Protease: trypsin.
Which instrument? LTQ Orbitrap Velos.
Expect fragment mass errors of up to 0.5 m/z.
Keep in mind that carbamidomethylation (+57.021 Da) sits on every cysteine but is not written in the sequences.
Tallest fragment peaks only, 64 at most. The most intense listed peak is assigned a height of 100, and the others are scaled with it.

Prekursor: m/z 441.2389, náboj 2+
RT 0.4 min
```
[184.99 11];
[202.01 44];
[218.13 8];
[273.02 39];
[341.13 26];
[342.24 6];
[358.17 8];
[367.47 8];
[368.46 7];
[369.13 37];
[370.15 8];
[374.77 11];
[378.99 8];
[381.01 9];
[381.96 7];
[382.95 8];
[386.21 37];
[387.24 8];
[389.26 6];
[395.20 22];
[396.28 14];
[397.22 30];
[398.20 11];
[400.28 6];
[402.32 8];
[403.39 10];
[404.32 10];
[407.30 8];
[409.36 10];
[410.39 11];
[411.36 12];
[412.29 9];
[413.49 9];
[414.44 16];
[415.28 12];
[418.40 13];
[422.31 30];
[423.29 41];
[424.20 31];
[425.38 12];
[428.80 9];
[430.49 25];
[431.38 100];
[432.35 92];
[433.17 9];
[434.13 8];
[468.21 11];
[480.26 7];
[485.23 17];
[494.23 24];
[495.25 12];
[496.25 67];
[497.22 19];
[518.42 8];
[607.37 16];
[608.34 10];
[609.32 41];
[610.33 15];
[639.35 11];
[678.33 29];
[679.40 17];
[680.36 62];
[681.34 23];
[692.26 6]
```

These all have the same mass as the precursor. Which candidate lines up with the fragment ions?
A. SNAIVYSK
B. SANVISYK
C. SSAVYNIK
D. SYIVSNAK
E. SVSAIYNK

SNAIVYSK, candidate A.

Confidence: 0.99
Marked peaks: 184.99 b2-NH3; 202.01 b2; 273.02 b3; 369.13 b4-NH3; 370.15 b4-NH3 iso1; 386.21 b4; 387.24 b4 iso1; 397.22 y3; 398.20 y3 iso1; 468.21 b5-NH3; 485.23 b5; 496.25 y4; 497.22 y4 iso1; 609.32 y5; 610.33 y5 iso1; 680.36 y6; 681.34 y6 iso1